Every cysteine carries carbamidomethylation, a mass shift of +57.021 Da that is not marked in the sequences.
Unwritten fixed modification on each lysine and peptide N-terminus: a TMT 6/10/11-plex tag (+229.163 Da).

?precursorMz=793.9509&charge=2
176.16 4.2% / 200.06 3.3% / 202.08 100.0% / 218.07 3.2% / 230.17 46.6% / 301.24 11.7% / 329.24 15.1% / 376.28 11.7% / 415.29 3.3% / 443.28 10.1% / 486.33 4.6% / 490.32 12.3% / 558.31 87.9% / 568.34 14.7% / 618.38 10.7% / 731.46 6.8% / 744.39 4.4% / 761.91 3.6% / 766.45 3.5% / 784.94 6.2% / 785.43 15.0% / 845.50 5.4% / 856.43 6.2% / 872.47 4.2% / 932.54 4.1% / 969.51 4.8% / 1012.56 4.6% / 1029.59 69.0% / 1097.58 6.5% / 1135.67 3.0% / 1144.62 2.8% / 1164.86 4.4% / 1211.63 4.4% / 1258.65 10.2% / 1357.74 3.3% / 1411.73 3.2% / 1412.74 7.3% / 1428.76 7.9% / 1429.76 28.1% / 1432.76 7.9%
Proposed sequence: VNDPSNLQNK
ID confidence: very strong, 99%
PTMs: only the fixed ones; Molecular formula: C62[13C]8H117N17[15N]2O22; Calculated mass: 1585.8830 Da; Mass error: +2.7 ppm; Explained intensity: 63%; Cleavages seen: 9 of 9; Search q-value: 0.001
Labelled peaks:
- 558.31: b3
- 1029.59: y7
- 230.17: cleaved tag
- 329.24: b1
- 785.43: precursor-NH3(2+)
- 490.32: y2
- 376.28: y1
- 301.24: a1
- 618.38: y3
- 1258.65: y9
- 443.28: b2
- 731.46: y4
- 1097.58: b8
- 784.94: precursor-H2O(2+)
- 856.43: b6
- 845.50: y5
- 969.51: b7
- 1012.56: y7-NH3
- 1211.63: b9
- 932.54: y6
- 415.29: a2
- 1144.62: y8

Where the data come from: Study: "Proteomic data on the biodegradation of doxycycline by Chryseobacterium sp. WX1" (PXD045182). Taxon: Chryseobacterium sp. P567. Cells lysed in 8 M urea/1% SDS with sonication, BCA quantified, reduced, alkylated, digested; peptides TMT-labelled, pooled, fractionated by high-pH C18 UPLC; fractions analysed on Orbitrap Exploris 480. Conditions of this sample: strain: WX1; material: cells; time: 24 h; medium: doxycycline degradation medium. The enzyme used for digestion was trypsin. Run on Orbitrap Exploris 480, fragmented with HCD.